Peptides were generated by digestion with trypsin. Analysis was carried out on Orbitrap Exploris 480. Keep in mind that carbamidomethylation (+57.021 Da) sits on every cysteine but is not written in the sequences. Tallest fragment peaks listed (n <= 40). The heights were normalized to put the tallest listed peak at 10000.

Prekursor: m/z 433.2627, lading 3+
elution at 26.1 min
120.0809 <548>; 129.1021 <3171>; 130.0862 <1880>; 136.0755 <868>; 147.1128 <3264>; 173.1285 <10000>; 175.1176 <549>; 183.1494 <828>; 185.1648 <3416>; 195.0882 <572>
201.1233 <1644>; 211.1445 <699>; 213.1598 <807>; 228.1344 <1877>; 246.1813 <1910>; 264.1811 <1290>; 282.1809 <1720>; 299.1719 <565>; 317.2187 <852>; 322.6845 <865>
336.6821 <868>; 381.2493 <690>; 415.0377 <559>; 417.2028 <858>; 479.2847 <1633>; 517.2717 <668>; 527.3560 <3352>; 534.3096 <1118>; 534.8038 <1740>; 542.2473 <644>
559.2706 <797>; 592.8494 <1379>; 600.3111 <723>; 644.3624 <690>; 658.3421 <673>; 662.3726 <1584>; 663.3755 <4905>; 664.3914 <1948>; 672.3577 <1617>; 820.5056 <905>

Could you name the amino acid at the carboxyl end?
Lysine (K)

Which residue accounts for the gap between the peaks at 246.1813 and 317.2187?
The separation is 71.0374, consistent with alanine (A) at residue mass 71.0371.

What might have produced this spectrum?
{"IVQHGHVPLAVK": "99%"}

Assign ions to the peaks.
147.1128: y1
246.1813: y2
317.2187: y3
527.3560: y5
264.1811: y5^2+
820.5056: y8
479.2847: y9^2+
592.8494: y11^2+
213.1598: b2
672.3577: b6
336.6821: b6^2+
129.1021: y1-18
130.0862: y1-17
534.8038: y10-17^2+
185.1648: a2
644.3624: a6
282.1809: PLA internal
381.2493: VPLA internal

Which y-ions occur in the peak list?
y1, y2, y3, y5, y8, y9 and y11.